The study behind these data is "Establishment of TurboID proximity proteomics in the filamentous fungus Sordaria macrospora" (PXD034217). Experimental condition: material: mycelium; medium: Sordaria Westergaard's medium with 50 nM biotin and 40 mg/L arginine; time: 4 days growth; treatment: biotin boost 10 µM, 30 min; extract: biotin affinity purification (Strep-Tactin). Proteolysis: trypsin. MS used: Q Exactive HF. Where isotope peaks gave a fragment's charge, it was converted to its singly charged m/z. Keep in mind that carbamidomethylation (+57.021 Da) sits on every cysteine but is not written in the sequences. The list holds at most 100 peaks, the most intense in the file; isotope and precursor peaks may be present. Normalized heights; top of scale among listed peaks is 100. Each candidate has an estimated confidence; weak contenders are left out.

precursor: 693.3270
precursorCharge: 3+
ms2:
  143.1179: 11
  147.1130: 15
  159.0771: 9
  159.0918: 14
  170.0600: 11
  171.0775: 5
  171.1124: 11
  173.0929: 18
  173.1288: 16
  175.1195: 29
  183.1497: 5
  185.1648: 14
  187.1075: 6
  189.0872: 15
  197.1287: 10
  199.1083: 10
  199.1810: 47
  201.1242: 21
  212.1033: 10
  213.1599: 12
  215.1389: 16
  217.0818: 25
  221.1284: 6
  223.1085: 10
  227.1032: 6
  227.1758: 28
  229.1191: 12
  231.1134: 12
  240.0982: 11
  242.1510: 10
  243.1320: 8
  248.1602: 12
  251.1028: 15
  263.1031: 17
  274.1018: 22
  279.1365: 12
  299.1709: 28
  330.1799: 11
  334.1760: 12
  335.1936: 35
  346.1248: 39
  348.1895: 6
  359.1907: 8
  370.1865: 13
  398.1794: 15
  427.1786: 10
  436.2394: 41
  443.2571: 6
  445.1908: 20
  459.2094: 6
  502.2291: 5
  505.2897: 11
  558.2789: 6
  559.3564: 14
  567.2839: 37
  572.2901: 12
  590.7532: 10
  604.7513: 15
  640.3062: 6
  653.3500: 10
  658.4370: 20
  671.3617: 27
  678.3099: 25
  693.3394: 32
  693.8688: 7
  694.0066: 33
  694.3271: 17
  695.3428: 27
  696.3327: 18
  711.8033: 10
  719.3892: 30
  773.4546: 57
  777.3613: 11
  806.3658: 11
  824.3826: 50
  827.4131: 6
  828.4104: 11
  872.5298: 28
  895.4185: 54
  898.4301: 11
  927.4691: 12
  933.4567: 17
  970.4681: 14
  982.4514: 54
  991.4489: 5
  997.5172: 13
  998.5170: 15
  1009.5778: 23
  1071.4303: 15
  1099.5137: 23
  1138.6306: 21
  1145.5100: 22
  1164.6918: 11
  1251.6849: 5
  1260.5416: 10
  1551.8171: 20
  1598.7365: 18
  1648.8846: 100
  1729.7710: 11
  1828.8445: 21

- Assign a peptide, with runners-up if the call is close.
  LLSEEVFDYSAEQMTSTK
Probability: 0.99

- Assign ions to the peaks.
  147.11,y1
159.09,y3-H2O++
199.18,a2
227.18,b2
248.16,y2
335.19,y3
346.12,internal SEE
436.24,y4
445.19,internal SEEV
459.21,internal LSEE
567.28,y5
572.29,b5
653.35,b6-H2O
671.36,b6
678.31,y6-NH3
695.34,y6
806.37,y7-H2O
824.38,y7
895.42,y8
933.46,b8
982.45,y9
1145.51,y10
1260.54,y11

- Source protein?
  Importin N-terminal domain-containing protein (SMACR_02502, A0A8S8ZG42), residues 153 to 170.